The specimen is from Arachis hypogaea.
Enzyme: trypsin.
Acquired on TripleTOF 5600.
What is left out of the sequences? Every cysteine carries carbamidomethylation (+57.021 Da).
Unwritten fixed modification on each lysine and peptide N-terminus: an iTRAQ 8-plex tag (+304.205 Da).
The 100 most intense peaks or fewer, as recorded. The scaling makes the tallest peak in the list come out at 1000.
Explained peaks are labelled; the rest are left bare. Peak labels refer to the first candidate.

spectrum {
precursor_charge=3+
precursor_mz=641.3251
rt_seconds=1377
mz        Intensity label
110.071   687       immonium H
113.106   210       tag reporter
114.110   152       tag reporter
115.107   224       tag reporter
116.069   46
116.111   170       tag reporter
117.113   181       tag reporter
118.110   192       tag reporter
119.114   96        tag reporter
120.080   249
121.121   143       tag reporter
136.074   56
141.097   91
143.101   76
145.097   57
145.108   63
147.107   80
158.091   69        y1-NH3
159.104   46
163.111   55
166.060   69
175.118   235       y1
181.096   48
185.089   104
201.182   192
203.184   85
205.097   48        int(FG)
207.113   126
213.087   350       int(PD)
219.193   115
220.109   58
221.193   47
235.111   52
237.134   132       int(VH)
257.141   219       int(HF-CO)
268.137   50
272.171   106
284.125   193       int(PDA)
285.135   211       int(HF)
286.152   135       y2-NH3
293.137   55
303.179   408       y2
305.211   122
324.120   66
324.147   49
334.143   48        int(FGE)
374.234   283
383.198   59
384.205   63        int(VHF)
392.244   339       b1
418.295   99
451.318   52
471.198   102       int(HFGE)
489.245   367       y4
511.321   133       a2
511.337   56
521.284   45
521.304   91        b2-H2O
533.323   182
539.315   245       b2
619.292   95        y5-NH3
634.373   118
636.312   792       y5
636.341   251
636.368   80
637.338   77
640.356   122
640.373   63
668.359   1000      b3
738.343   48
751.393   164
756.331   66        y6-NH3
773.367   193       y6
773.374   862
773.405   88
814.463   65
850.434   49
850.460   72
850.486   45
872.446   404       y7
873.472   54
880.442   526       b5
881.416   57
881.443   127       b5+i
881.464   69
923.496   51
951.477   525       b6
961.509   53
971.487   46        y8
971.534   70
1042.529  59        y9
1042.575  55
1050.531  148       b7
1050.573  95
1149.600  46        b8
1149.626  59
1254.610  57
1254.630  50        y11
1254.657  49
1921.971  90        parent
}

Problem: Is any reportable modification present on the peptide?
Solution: None to report.

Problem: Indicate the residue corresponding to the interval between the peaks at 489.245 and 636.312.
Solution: The spacing of 147.067 matches phenylalanine (F), whose residue mass is 147.068.

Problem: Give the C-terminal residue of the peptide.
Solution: Arginine, R.

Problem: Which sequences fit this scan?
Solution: SFEPDAVVHFGEQR, probability 0.99

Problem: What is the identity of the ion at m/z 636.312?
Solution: At m/z 636.312 the ion is y5, which denotes the last 5 residues (FGEQR), charge 1+.

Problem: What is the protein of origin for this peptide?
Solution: UDP-sulfoquinovose synthase (SQD1, H9L6X4), residues 170 to 183; the same sequence is also encoded elsewhere (other genes: 1).

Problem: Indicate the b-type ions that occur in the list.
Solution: b1, b2, b3, b5, b6, b7 and b8.

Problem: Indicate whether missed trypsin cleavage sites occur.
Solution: Zero.